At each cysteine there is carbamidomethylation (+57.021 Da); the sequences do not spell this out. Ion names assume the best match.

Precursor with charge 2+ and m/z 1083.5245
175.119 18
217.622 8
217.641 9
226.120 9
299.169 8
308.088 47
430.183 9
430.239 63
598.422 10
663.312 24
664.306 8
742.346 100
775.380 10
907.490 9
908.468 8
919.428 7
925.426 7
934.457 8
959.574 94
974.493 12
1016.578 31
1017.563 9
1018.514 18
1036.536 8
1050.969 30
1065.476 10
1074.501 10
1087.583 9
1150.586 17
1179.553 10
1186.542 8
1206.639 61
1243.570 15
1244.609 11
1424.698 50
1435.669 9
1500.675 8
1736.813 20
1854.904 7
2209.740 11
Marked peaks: {"y1+ +R": 175.119, "y4+ +PSA": 430.239, "y13+": 1424.698, "b8+": 742.346, "b17+": 1736.813, "b10-NH3+": 919.428}
Suggested sequence: SASAGRPDPPQDLELSDPSAR
ID confidence: low
Measured neutral mass: 2165.034 Da

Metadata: The sample analysed here came from Danio rerio. Recorded for this sample: material: whole brain homogenate. Digested with trypsin. Acquisition was done on Q Exactive.